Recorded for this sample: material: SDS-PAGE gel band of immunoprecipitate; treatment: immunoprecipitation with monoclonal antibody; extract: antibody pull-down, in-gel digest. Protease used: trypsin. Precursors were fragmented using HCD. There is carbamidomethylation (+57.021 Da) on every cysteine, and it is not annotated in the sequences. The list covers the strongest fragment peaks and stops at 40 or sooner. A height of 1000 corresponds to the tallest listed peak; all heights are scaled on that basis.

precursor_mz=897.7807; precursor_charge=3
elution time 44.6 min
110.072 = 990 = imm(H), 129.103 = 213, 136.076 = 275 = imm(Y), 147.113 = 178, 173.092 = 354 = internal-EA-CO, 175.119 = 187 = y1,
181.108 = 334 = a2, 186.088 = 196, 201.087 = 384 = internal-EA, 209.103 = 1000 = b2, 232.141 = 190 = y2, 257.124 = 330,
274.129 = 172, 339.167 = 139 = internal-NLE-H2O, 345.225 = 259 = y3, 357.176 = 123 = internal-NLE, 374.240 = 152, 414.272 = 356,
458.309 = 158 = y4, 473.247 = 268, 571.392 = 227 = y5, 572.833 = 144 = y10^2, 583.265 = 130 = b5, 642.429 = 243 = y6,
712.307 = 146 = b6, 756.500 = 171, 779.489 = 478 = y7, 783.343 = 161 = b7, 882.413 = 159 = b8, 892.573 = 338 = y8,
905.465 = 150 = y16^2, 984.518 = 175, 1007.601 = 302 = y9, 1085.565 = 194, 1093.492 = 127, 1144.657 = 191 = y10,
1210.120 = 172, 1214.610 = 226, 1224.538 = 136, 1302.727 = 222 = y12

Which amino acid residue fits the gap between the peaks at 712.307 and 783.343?
Taking the difference yields 71.036, in agreement with alanine (A), residue mass 71.037.

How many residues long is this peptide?
It contains 24 residues.

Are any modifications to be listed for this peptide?
Yes (oxidation on M3).

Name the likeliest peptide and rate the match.
* HAM(ox)NLEAVNTYEGTHDIHALILGR, probability 99%

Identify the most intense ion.
You are looking at b2 at m/z 209.103, which corresponds to the first 2 residues (HA), charge 1+.

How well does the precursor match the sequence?
Calculated m/z: 897.7818; error: -1.2 ppm.

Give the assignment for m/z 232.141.
The identity of the m/z 232.141 peak is y2: the last 2 residues (GR), charge 1+.

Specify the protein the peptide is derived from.
Glutaryl-CoA dehydrogenase, mitochondrial (GCDH, Q92947, Homo sapiens), residues 403 to 426.